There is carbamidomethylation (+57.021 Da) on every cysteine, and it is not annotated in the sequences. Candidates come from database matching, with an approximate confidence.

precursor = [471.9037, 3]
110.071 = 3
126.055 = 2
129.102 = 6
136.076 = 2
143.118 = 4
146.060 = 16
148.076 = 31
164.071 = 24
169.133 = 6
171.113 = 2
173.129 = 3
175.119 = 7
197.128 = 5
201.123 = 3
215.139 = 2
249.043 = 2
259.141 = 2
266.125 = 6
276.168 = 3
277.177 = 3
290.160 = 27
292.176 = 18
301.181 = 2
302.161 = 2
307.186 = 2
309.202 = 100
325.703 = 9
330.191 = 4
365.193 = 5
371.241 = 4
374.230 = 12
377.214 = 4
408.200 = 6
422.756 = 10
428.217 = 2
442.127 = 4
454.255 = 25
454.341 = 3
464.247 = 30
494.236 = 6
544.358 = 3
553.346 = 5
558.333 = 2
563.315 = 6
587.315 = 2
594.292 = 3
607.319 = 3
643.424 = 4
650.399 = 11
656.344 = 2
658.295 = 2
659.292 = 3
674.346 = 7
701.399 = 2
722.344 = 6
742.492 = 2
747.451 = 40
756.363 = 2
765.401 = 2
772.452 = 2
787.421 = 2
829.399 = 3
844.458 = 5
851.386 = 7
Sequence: GAHVELDEVSTTR, 99%
Molecular formula: C58H96N18O23 | Explained intensity: 18% | Bonds covered: 10 of 12 | Protein: Diacylglycerol kinase (dagK, P9WP29) | Organism: Mycobacterium tuberculosis | Observed mass: 1412.689 Da | Order taken from the database: G1-H3
Interpreted peaks: 110.071 [imm(H)], 175.119 [y1], 259.141 [y2-NH3], 266.125 [b3], 276.168 [y2], 365.193 [b4], 377.214 [y3], 464.247 [y4], 494.236 [b5], 563.315 [y5], 607.319 [b6], 674.346 [y6-H2O], 722.344 [b7], 851.386 [b8]

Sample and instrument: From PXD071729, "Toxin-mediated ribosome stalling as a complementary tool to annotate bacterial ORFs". The sample under study is from Mycobacterium tuberculosis H37Rv. Enzyme: trypsin. The instrument was Orbitrap Eclipse.